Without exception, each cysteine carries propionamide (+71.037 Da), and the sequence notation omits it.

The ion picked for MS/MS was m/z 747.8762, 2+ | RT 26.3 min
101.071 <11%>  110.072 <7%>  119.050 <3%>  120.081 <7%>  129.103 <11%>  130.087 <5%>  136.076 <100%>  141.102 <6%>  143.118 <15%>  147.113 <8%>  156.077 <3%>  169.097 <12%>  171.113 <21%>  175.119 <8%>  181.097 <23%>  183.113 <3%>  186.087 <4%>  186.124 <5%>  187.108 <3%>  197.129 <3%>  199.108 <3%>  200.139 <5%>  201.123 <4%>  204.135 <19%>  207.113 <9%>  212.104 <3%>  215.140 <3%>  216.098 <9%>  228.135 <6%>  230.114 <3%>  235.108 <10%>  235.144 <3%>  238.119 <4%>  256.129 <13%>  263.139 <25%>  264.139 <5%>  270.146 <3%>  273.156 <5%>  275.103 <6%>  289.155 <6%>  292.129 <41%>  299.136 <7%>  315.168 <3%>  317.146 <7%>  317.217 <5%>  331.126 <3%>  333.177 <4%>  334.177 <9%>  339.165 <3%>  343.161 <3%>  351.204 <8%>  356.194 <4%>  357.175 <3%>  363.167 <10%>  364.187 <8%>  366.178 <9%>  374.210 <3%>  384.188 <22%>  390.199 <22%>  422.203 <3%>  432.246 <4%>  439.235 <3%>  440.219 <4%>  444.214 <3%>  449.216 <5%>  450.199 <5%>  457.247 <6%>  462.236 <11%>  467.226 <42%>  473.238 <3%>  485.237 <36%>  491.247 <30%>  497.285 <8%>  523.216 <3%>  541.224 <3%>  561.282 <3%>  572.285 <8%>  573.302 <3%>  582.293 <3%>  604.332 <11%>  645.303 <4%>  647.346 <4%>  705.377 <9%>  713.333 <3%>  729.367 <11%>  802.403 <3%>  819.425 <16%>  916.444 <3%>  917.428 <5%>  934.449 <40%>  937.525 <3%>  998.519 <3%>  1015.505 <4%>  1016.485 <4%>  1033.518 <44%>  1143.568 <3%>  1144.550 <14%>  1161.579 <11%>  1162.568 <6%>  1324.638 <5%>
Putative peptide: VAYQVDNTLTGEGK
Probability: 0.99
Mods: none; Molecular formula: C64H103N17O24; Calculated mass: 1493.7362 Da; Matched intensity: 57%; Cleavages seen: 12 of 13; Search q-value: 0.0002; Stretches of unproven order: V1-A2
Marked peaks: 101.071 imm. Q, 129.103 y1-H2O, 130.087 y1-NH3, 136.076 imm. Y, 143.118 a2, 147.113 y1, 171.113 b2, 186.124 y2-H2O, 187.108 y2-NH3, 197.129 TL-H2O internal, 200.139 QV-CO internal, 204.135 y2, 207.113 AY-CO internal, 215.140 TL internal, 216.098 NT internal, 228.135 QV internal, 235.108 AY internal, 292.129 YQ internal, 315.168 y3-H2O, 331.126 DNT internal, 333.177 y3, 334.177 b3, 343.161 QVD internal, 363.167 AYQ internal, 390.199 y4, 462.236 b4, 473.238 y5-H2O, 491.247 y5, 572.285 y11-H2O++, 604.332 y6, 705.377 y7, 802.403 y8-NH3, 819.425 y8, 916.444 y9-H2O, 917.428 y9-NH3, 934.449 y9, 1015.505 y10-H2O, 1016.485 y10-NH3, 1033.518 y10, 1143.568 y11-H2O, 1161.579 y11, 1162.568 b11, 1324.638 y12

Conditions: The proteins underwent trypsin digestion. The instrument was Q Exactive.